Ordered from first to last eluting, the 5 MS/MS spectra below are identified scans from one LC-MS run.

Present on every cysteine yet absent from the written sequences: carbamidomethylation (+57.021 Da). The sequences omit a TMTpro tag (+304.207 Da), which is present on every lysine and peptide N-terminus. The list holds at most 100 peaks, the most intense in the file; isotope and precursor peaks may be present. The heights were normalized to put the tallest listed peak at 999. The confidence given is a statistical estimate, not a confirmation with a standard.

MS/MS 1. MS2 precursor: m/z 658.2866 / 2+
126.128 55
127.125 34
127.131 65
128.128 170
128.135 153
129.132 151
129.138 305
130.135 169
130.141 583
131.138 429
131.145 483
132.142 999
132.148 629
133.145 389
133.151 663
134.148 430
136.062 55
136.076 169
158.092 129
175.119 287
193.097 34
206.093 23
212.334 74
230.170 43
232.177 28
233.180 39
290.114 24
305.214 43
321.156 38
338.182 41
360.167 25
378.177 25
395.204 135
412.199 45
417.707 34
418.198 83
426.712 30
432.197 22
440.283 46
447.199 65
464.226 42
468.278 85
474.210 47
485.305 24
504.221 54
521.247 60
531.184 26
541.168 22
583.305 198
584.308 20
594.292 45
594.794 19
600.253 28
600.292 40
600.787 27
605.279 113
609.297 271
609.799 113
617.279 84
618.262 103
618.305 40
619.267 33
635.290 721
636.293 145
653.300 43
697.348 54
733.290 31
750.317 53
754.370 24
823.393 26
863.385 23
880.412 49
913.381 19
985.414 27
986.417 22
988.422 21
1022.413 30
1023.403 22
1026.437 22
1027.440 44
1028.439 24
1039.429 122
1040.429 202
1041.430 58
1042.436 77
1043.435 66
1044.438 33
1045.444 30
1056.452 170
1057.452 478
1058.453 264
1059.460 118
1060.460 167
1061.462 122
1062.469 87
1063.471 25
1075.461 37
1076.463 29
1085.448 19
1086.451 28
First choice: YDNGS(ph)GYR
Confidence: high
Other possibilities: nothing close
Mods: phosphorylation on S5
From protein: ATP-dependent RNA helicase A (Dhx9, O70133)
Taxon: Mus musculus
Precursor neutral mass: 1314.559 Da
Labelled peaks: y1 at 175.119 | y2 at 338.182 | y3 at 395.204 | b1 at 468.278 | b2 at 583.305 | b3 at 697.348 | b4 at 754.370 | y1-NH3 at 158.092 | y2-NH3 at 321.156 | y3-NH3 at 378.177 | y4-H3PO4 at 464.226 | y5-H3PO4 at 521.247 | y6-H3PO4 at 635.290 | y7-H3PO4 at 750.317 | b5-H3PO4 at 823.393 | b6-H3PO4 at 880.412 | a1 at 440.283 | prec-H3PO4++ at 609.297 | imm Y at 136.076 | whole tag at 305.214 | reporter at 126.128 | reporter at 127.125 | reporter at 127.131 | reporter at 128.128 | reporter at 128.135 | reporter at 129.132 | reporter at 129.138 | reporter at 130.135 | reporter at 130.141 | reporter at 131.138 | reporter at 131.145 | reporter at 132.142 | reporter at 132.148 | reporter at 133.145 | reporter at 133.151 | reporter at 134.148 | b2 iso1 at 584.308 | prec-H3PO4++ iso1 at 609.799 | y6-H3PO4 iso1 at 636.293

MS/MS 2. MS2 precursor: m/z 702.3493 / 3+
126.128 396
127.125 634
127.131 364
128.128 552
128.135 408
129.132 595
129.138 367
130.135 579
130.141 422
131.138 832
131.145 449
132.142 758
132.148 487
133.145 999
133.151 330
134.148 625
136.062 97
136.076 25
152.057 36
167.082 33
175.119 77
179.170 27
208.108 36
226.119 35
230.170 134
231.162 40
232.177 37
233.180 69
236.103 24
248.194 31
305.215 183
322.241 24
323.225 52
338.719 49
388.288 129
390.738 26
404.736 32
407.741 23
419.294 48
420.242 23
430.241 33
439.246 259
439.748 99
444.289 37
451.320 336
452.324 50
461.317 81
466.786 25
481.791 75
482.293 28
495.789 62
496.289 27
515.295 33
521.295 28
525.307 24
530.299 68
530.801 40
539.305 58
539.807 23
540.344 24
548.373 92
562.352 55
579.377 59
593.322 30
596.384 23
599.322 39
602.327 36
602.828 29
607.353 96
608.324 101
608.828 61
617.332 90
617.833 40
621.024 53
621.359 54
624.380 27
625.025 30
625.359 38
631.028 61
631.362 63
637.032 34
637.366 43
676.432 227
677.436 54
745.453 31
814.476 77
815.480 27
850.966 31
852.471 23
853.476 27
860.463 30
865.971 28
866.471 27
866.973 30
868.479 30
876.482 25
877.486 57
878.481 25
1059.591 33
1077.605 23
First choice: RYPSS(ph)ISSS(ph)PQK
Confidence: fairly high
Other possibilities: RYPSS(ph)ISS(ph)SPQK (very low)
Mods: phosphorylation on S5 and phosphorylation on S9
Precursor neutral mass: 2104.026 Da
Labelled peaks (first sequence): y1 at 451.320 | y2 at 579.377 | y3 at 676.432 | y3++ at 338.719 | b1 at 461.317 | b1++ at 231.162 | b2 at 624.380 | b4++ at 404.736 | y2-NH3 at 562.352 | y4-H3PO4 at 745.453 | b2-NH3 at 607.353 | b5-H3PO4 at 877.486 | b5-H3PO4++ at 439.246 | b6-H3PO4++ at 495.789 | b7-H3PO4 at 1077.605 | b7-H3PO4++ at 539.305 | a2 at 596.384 | imm Y at 136.076 | whole tag at 305.215 | reporter at 126.128 | reporter at 127.125 | reporter at 127.131 | reporter at 128.128 | reporter at 128.135 | reporter at 129.132 | reporter at 129.138 | reporter at 130.135 | reporter at 130.141 | reporter at 131.138 | reporter at 131.145 | reporter at 132.142 | reporter at 132.148 | reporter at 133.145 | reporter at 133.151 | reporter at 134.148 | b5-H3PO4++ iso1 at 439.748 | y1 iso1 at 452.324 | b6-H3PO4++ iso1 at 496.289 | b7-H3PO4++ iso1 at 539.807 | y3 iso1 at 677.436

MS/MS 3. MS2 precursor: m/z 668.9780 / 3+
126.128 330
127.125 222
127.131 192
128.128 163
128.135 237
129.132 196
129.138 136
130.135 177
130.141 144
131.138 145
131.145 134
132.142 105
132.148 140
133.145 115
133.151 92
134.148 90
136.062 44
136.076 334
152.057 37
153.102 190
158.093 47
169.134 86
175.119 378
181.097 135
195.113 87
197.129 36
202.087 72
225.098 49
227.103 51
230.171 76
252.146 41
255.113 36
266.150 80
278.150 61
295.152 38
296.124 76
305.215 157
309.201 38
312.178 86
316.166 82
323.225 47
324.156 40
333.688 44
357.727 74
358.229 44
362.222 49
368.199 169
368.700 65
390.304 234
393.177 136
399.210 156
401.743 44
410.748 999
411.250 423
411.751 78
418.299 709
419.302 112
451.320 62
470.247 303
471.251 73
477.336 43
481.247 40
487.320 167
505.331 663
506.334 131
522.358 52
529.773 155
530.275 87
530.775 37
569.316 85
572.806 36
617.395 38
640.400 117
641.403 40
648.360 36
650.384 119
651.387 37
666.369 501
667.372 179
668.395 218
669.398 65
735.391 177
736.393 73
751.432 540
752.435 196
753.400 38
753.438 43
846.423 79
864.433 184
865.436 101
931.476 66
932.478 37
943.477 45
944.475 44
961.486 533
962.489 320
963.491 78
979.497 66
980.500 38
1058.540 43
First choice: ISYT(ph)PPES(ph)PVASHR
Confidence: high
Other possibilities: nothing close
Mods: phosphorylation on T4 and phosphorylation on S8
From protein: Transcription factor ETV6 (Etv6, P97360)
Taxon: Mus musculus
Precursor neutral mass: 2003.912 Da
Labelled peaks: y1 at 175.119 | y2 at 312.178 | y3 at 399.210 | y4 at 470.247 | y5 at 569.316 | y6 at 666.369 | y6++ at 333.688 | b1 at 418.299 | b2 at 505.331 | y1-NH3 at 158.093 | y2-NH3 at 295.152 | y6-H2O at 648.360 | y7-H3PO4 at 735.391 | y7-H3PO4++ at 368.199 | y8-H3PO4 at 864.433 | y9-H3PO4 at 961.486 | y9-H3PO4++ at 481.247 | y10-H3PO4 at 1058.540 | y10-H3PO4++ at 529.773 | b2-H2O at 487.320 | b3-H2O at 650.384 | b4-H3PO4 at 751.432 | a1 at 390.304 | a2 at 477.336 | a3 at 640.400 | int. PV-CO at 169.134 | int. PP at 195.113 | int. PV at 197.129 | int. SH at 225.098 | int. PE at 227.103 | int. PPE at 324.156 | imm Y at 136.076 | whole tag at 305.215 | reporter at 126.128 | reporter at 127.125 | reporter at 127.131 | reporter at 128.128 | reporter at 128.135 | reporter at 129.132 | reporter at 129.138 | reporter at 130.135 | reporter at 130.141 | reporter at 131.138 | reporter at 131.145 | reporter at 132.142 | reporter at 132.148 | reporter at 133.145 | reporter at 133.151 | reporter at 134.148 | y7-H3PO4++ iso1 at 368.700 | b1 iso1 at 419.302 | y4 iso1 at 471.251 | b2 iso1 at 506.334 | y10-H3PO4++ iso1 at 530.275 | y10-H3PO4++ iso2 at 530.775 | a3 iso1 at 641.403 | b3-H2O iso1 at 651.387 | y6 iso1 at 667.372 | y7-H3PO4 iso1 at 736.393 | b4-H3PO4 iso1 at 752.435 | b4-H3PO4 iso2 at 753.438 | y8-H3PO4 iso1 at 865.436 | y9-H3PO4 iso1 at 962.489 | y9-H3PO4 iso2 at 963.491

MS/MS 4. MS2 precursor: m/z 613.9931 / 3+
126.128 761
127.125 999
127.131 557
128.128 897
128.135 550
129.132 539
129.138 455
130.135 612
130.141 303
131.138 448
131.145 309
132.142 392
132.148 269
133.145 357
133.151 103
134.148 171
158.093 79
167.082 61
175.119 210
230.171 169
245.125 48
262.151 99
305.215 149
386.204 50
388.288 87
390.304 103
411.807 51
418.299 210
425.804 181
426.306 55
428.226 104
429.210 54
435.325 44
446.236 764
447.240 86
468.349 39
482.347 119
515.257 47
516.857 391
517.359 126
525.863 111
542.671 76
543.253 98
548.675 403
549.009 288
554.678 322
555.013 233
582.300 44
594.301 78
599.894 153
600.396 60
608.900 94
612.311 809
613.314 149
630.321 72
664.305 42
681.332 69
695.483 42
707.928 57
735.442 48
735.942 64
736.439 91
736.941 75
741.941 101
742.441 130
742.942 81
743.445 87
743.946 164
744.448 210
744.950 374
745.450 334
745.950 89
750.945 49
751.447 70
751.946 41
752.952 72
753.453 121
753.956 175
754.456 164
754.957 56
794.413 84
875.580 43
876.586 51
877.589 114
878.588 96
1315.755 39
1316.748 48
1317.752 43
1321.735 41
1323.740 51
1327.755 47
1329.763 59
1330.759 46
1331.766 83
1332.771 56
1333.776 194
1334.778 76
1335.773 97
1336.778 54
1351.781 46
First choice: LKLS(ph)PS(ph)PSSR
Confidence: high
Other possibilities: nothing close
Mods: phosphorylation on S4 and phosphorylation on S6
Precursor neutral mass: 1838.957 Da
Labelled peaks: y1 at 175.119 | y2 at 262.151 | y4 at 446.236 | b1 at 418.299 | b2++ at 425.804 | b3++ at 482.347 | y1-NH3 at 158.093 | y2-NH3 at 245.125 | y4-H2O at 428.226 | y4-NH3 at 429.210 | y5-H3PO4 at 515.257 | y6-H3PO4 at 612.311 | b4-H3PO4++ at 516.857 | a1 at 390.304 | whole tag at 305.215 | reporter at 126.128 | reporter at 127.125 | reporter at 127.131 | reporter at 128.128 | reporter at 128.135 | reporter at 129.132 | reporter at 129.138 | reporter at 130.135 | reporter at 130.141 | reporter at 131.138 | reporter at 131.145 | reporter at 132.142 | reporter at 132.148 | reporter at 133.145 | reporter at 133.151 | reporter at 134.148 | b2++ iso1 at 426.306 | y4 iso1 at 447.240 | b4-H3PO4++ iso1 at 517.359 | y6-H3PO4 iso1 at 613.314

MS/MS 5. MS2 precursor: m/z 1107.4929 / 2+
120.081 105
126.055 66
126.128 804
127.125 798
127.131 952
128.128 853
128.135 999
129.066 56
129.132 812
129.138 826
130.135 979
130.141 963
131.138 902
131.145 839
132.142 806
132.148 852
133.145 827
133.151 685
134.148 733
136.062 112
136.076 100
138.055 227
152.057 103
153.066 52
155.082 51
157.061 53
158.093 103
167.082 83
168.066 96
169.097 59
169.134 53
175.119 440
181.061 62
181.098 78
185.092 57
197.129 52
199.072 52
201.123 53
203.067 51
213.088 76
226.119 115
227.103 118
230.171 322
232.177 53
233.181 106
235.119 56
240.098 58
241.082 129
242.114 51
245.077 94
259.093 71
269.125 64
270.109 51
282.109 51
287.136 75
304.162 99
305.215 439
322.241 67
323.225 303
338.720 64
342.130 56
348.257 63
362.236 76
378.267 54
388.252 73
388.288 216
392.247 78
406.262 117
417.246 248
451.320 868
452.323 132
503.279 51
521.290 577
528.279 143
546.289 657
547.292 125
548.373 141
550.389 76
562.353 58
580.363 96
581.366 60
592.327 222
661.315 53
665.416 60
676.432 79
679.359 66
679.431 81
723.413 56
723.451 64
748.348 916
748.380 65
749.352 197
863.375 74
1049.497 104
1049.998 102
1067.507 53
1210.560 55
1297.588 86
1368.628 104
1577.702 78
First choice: TDASS(ph)ASSFLDSDELER
Confidence: fairly high
Other possibilities: nothing close
Mods: phosphorylation on S5
From protein: RNA-binding protein 39 (Rbm39, Q8VH51)
Taxon: Mus musculus
Precursor neutral mass: 2212.971 Da
Labelled peaks: y1 at 175.119 | y2 at 304.162 | y3 at 417.246 | y4 at 546.289 | y5 at 661.315 | y6 at 748.348 | y7 at 863.375 | y10 at 1210.560 | y11 at 1297.588 | y12 at 1368.628 | b1 at 406.262 | b2 at 521.290 | b3 at 592.327 | b4 at 679.359 | y1-NH3 at 158.093 | y2-NH3 at 287.136 | y4-H2O at 528.279 | b2-H2O at 503.279 | b5-H3PO4 at 748.380 | a1 at 378.267 | imm F at 120.081 | whole tag at 305.215 | reporter at 126.128 | reporter at 127.125 | reporter at 127.131 | reporter at 128.128 | reporter at 128.135 | reporter at 129.132 | reporter at 129.138 | reporter at 130.135 | reporter at 130.141 | reporter at 131.138 | reporter at 131.145 | reporter at 132.142 | reporter at 132.148 | reporter at 133.145 | reporter at 133.151 | reporter at 134.148 | y4 iso1 at 547.292 | y6 iso1 at 749.352

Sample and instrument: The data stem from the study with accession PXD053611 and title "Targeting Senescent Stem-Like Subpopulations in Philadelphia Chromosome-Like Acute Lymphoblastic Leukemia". Sample origin: Mus musculus. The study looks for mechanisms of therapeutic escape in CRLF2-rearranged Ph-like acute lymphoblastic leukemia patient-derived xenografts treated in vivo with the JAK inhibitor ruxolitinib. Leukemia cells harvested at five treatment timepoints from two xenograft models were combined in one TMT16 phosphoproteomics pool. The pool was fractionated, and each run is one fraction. The sample: run type: fraction series; material: leukemia cells from xenograft; health: CRLF2-rearranged Ph-like B-cell acute lymphoblastic leukemia; treatment: ruxolitinib in vivo; extract: TiO2 phosphopeptide enrichment; mixed channels: ruxolitinib 0, 3, 7, 28, 56 days in two xenograft models; fraction: 8. Proteins were proteolysed with trypsin. Recorded with HCD fragmentation (instrument: Q Exactive HF).